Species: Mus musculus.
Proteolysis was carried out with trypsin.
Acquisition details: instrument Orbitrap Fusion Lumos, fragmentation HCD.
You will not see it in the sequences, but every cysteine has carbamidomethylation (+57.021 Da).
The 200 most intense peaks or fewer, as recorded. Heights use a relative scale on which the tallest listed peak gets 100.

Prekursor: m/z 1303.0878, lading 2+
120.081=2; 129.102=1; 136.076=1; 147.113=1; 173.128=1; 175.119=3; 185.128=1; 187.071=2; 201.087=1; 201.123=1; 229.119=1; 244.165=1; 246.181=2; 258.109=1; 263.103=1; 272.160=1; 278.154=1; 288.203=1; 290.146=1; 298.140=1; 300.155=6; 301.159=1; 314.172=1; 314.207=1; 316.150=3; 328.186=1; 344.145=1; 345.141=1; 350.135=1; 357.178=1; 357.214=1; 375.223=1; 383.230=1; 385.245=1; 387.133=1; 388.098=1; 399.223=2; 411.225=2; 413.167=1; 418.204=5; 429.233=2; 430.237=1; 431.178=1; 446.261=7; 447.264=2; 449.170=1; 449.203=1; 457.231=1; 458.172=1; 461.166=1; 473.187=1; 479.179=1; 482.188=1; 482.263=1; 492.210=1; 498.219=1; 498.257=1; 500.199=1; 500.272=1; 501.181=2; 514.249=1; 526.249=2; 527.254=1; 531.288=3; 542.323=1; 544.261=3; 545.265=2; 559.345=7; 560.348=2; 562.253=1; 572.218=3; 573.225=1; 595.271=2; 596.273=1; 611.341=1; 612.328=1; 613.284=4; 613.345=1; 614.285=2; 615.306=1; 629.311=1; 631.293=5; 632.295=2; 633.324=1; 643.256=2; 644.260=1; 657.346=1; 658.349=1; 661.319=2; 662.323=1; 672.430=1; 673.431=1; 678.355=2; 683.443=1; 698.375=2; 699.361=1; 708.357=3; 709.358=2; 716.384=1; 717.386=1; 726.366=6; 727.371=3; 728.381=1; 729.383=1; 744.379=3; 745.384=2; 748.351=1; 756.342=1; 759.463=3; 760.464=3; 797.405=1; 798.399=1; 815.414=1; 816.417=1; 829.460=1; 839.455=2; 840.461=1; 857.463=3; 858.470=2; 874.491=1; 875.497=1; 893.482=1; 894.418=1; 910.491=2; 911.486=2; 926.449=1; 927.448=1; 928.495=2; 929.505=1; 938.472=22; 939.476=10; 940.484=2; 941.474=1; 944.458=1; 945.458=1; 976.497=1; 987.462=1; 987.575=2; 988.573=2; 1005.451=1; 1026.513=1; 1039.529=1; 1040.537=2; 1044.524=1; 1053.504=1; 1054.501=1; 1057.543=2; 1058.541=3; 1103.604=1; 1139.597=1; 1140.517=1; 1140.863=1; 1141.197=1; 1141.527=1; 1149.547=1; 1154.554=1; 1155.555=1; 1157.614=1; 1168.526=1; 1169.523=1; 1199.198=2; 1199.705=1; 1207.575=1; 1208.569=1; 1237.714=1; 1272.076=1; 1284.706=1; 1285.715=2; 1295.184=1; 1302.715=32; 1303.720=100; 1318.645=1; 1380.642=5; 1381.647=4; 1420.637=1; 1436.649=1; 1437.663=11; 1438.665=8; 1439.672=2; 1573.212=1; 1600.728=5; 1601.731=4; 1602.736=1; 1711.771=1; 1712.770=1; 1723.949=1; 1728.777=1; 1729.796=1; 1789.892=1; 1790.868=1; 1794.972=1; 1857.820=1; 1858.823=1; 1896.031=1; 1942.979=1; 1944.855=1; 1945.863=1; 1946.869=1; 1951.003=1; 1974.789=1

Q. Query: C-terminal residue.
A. R, that is, arginine.

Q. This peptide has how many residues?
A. The peptide has 22 residues.

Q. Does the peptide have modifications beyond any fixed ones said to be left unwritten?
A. No reportable modification.

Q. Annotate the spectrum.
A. 120.08 immonium F, 136.08 immonium Y, 175.12 y1, 187.07 b2, 272.16 a3, 290.15 y2, 300.16 b3, 301.16 b3 iso1, 328.19 int(LVD), 345.14 int(SEQ), 350.14 int(DFS), 357.18 int(IQD), 399.22 b4, 418.20 y3, 449.20 int(VDFS), 479.18 int(DFSE), 492.21 int(FSEQ), 514.25 b5, 531.29 y4, 633.32 a6, 661.32 b6, 662.32 b6 iso1, 678.36 y5, 748.35 b7, 938.47 y7, 939.48 y7 iso1, 940.48 y7 iso2, 1005.45 b9, 1053.50 y8, 1054.50 y8 iso1, 1154.55 y9, 1155.56 y9 iso1, 1380.64 y11, 1381.65 y11 iso1, 1420.64 y12-NH3, 1437.66 y12, 1438.67 y12 iso1, 1439.67 y12 iso2, 1600.73 y13, 1601.73 y13 iso1, 1602.74 y13 iso2, 1711.77 y14-NH3, 1712.77 y14-NH3 iso1, 1728.78 y14, 1857.82 y15, 1858.82 y15 iso1, 1944.86 y16, 1945.86 y16 iso1, 1946.87 y16 iso2

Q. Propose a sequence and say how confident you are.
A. DALVDFSEQYGPETDPYFIQDR (secure, 99%)

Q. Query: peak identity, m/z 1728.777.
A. You are looking at y14 at m/z 1728.777, which corresponds to the last 14 residues (QYGPETDPYFIQDR), charge 1+.

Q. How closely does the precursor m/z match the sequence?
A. The calculated m/z is 1303.0901, so the error is -1.8 ppm.